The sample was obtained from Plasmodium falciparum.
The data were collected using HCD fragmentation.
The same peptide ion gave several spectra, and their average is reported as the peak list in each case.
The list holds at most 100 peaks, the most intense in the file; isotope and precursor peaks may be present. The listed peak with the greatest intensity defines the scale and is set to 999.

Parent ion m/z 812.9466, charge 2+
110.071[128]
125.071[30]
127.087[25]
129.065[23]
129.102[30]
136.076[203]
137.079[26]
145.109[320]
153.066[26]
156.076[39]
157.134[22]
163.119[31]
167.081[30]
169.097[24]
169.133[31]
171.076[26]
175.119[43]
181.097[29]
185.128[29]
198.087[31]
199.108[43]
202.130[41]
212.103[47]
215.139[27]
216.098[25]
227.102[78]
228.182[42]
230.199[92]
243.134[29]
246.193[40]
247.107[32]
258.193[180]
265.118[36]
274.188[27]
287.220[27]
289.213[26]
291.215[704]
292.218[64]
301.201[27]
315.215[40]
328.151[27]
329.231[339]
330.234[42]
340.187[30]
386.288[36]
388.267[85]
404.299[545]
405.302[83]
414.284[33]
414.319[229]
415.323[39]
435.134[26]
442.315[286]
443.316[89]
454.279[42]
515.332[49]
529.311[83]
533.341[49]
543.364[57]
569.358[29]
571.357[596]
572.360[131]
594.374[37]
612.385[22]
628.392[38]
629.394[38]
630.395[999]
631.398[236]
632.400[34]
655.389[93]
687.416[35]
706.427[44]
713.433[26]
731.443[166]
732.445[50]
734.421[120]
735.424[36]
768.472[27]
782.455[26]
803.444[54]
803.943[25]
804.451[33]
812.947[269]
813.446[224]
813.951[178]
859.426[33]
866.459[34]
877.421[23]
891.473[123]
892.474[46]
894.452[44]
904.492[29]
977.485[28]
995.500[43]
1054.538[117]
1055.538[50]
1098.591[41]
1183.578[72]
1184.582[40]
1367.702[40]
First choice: [iTRAQ4plex]-LAIEYC[Carbamidomethyl]TPEIK[iTRAQ4plex] [confident]
Theoretical neutral mass: 1623.8786 Da
Peak identities:
291.215: y1+
404.299: y2+
533.341: y3+
630.395: y4+
731.443: y5+
891.473: y6+
1054.538: y7+
1183.578: y8+
1367.702: y10+
258.193: b1+
329.231: b2+
442.315: b3+
571.357: b4+
734.421: b5+
894.452: b6+
995.500: b7+
274.188: y1-NH3+
386.288: y2-H2O+
515.332: y3-H2O+
612.385: y4-H2O+
713.433: y5-H2O+
977.485: b7-H2O+
230.199: a1+
414.319: a3+
543.364: a4+
706.427: a5+
866.459: a6+
812.947: p++
157.134: internal AI-CO
181.097: internal TP-H2O
185.128: internal AI
199.108: internal TP
215.139: internal IE-CO
227.102: internal PE
243.134: internal IE
328.151: internal TPE
340.187: internal PEI
136.076: imm Y
145.109: intact tag
137.079: imm Y M+1
292.218: y1+ M+1
330.234: b2+ M+1
405.302: y2+ M+1
415.323: a3+ M+1
443.316: b3+ M+1
572.360: b4+ M+1
631.398: y4+ M+1
632.400: y4+ M+2
732.445: y5+ M+1
735.424: b5+ M+1
813.446: p++ M+1
813.951: p++ M+2
892.474: y6+ M+1
1055.538: y7+ M+1
1184.582: y8+ M+1